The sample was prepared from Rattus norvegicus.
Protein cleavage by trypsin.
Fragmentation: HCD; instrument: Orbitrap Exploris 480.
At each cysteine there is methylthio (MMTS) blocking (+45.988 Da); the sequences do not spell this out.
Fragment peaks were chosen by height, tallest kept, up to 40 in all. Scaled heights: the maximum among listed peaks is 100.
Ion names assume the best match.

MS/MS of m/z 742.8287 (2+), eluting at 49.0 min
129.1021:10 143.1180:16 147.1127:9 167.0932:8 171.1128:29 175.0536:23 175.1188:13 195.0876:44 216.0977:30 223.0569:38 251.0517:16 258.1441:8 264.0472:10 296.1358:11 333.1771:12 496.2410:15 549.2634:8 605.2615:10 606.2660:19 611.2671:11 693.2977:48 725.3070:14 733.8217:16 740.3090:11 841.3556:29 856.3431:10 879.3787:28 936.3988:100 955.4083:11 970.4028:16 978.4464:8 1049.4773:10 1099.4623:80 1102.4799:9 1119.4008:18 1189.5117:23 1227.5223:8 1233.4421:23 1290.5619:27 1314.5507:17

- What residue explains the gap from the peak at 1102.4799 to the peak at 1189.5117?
  Gap of 87.0318 observed, consistent with residue mass 87.0320 for serine (S).

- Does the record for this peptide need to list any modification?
  No reportable modification.

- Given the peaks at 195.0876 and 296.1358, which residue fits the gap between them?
  A residue mass of 101.0477, that of threonine (T), matches the observed gap of 101.0482.

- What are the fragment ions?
    175.1188 y1
  856.3431 y7
  955.4083 y8
  1102.4799 y9
  1189.5117 y10
  1290.5619 y11
  195.0876 b2
  296.1358 b3
  167.0932 a2
  733.8217 precursor-H2O^2

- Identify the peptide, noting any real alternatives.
  * GHTSFVNSCYPAR: 0.99
Looks chimeric with: TCNCETEDYGEK (2+), giving y1 147.1127, b2 251.0517, y3 333.1771, y4 496.2410, y5 611.2671, y6 740.3090, y7 841.3556, y8 970.4028, y9 1119.4008, y10 1233.4421